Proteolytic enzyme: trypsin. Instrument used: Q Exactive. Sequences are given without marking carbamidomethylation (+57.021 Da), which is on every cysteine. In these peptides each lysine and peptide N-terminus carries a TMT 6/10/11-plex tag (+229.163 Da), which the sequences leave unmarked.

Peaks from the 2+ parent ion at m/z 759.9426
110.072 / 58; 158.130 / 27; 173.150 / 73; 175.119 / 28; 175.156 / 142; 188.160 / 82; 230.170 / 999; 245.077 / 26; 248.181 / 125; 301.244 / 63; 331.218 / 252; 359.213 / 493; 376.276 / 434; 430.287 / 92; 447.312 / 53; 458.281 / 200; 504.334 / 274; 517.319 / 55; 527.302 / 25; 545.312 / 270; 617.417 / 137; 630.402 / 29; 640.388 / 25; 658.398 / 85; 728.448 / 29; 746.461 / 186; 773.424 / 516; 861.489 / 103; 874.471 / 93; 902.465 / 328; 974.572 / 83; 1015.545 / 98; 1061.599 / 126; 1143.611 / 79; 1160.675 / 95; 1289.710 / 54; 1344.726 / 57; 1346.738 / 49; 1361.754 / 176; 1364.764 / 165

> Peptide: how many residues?
Number of residues: 9.

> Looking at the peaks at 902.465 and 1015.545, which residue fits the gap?
The spacing comes out at 113.080. That corresponds to leucine or isoleucine (L/I), residue mass 113.084.

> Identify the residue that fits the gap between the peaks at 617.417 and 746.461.
Here the gap is 129.044, a match for glutamate (E) with its residue mass of 129.043.

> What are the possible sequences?
EVSLDEIQK
Assignment confidence: secure, 99%
Other candidates: none

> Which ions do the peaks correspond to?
{"whole tag": 230.170, "internal DE": 245.077, "a1": 331.218, "b1": 359.213, "y1": 376.276, "a2": 430.287, "b2": 458.281, "y2": 504.334, "a3": 517.319, "b3-18": 527.302, "b3": 545.312, "y3": 617.417, "a4": 630.402, "b4-18": 640.388, "b4": 658.398, "y4-18": 728.448, "y4": 746.461, "b5": 773.424, "y5": 861.489, "a6": 874.471, "b6": 902.465, "y6": 974.572, "b7": 1015.545, "y7": 1061.599, "b8": 1143.611, "y8": 1160.675}

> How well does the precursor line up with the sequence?
Referenced to the computed m/z of 759.9426, the error is 0.0 ppm.